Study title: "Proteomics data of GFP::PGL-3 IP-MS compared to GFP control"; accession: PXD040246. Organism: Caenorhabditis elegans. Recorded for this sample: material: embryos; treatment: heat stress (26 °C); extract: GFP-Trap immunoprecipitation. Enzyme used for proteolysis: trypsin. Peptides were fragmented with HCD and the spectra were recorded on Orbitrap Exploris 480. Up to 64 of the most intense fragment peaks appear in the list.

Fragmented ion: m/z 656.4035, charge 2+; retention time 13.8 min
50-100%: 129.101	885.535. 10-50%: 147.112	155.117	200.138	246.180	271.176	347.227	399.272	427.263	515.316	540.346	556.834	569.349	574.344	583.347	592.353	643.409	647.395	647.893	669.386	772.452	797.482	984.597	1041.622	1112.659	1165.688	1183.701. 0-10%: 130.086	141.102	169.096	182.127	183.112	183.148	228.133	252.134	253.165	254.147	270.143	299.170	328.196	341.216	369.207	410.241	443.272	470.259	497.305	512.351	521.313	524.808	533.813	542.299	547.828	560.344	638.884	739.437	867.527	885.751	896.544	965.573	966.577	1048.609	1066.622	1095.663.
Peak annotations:
  129.101 y1-H2O
  130.086 y1-NH3
  141.102 internal PA-CO
  147.112 y1
  169.096 internal PA
  182.127 b2-H2O
  183.112 b2-NH3
  200.138 b2
  228.133 internal AGV
  246.180 y2
  252.134 internal PAT-H2O
  253.165 b3-H2O
  254.147 b3-NH3
  270.143 internal PAT
  271.176 b3
  299.170 internal AAGV
  328.196 b4
  341.216 internal AGVL
  347.227 y3
  399.272 a5
  410.241 b5-NH3
  427.263 b5
  443.272 y8^2+
  497.305 y5-H2O
  512.351 a6
  515.316 y5
  521.313 y10^2+
  524.808 b11-H2O^2+
  533.813 b11^2+
  540.346 b6
  547.828 y11-H2O^2+
  556.834 y11^2+
  574.344 b12-H2O^2+
  583.347 b12^2+
  592.353 y12^2+
  643.409 y6
  647.395 precursor-H2O^2+
  647.893 precursor-NH3^2+
  669.386 b7
  772.452 y7
  797.482 b8
  867.527 y8-H2O
  885.535 y8
  965.573 b10
  984.597 y9
  1041.622 y10
  1048.609 b11-H2O
  1066.622 b11
  1112.659 y11
  1165.688 b12
  1183.701 y12
Candidate: KAAGVLEKPATVK
Chance of being right: 0.99
Modifications: none | Theoretical neutral mass: 1310.7922 Da | Backbone bonds with an ion: 11 of 12 | Protein match: Small ribosomal subunit protein uS19 (rps-15, Q9XVP0) | Protein's organism: Caenorhabditis elegans | Order taken from the database: P9-A10